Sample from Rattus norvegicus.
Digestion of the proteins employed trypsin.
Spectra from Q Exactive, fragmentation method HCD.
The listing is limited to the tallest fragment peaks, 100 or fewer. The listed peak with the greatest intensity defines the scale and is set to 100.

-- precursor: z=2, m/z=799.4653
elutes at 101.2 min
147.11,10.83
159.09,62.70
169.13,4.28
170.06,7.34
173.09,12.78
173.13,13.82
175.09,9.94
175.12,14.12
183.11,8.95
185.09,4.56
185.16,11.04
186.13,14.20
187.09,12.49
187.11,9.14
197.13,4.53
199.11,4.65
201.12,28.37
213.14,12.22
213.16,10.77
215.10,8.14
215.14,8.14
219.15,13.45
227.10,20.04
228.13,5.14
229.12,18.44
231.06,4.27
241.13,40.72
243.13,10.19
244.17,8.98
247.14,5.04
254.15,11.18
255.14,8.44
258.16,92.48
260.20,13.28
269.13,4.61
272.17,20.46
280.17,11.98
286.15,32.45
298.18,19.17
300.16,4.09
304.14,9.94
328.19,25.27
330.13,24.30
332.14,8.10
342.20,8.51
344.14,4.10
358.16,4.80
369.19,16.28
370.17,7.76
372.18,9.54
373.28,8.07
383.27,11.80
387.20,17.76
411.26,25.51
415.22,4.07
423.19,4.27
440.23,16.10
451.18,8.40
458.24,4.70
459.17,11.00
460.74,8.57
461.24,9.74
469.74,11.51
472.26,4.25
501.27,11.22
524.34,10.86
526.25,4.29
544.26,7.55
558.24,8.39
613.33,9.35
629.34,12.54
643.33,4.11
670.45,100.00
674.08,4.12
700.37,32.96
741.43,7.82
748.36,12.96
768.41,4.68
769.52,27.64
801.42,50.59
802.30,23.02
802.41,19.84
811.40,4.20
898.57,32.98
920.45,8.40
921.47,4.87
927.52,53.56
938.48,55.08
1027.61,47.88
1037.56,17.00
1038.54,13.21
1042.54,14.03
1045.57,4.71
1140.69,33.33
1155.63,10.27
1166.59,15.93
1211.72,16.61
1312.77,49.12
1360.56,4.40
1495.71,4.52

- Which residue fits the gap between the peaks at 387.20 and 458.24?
  Observed 71.04, residue mass 71.04, matched to alanine (A).

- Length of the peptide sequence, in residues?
  Length: 14 residues.

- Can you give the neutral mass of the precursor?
  In daltons, 1596.916, from (m/z − 1.00728) × 2.

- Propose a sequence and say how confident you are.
  WVTALEEVPSLIIK
ID confidence: near certain, 99%

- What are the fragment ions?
  147.11 is y1, 159.09 is imm. W, 258.16 is a2, 260.20 is y2, 280.17 is int PSL-H2O, 286.15 is b2, 298.18 is int PSL, 358.16 is int EEV, 369.19 is b3-H2O, 372.18 is int LEE, 373.28 is y3, 387.20 is b3, 411.26 is int PSLI, 415.22 is int TALE, 440.23 is b4-H2O, 458.24 is b4, 524.34 is int PSLII, 670.45 is y6, 700.37 is b6, 769.52 is y7, 811.40 is b7-H2O, 898.57 is y8, 1027.61 is y9, 1140.69 is y10, 1211.72 is y11, 1312.77 is y12

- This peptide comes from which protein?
  Vir like m6A methyltransferase associated (Virma, D3ZKC9), residues 526 to 539 (shared; other genes: 1).

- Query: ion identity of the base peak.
  At m/z 670.45: y6, corresponding to the last 6 residues (PSLIIK), charge 1+.

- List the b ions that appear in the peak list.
  b2, b3, b4 and b6.

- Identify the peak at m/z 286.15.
  The peak at m/z 286.15 is the ion b2, which here means the first 2 residues (WV), charge 1+.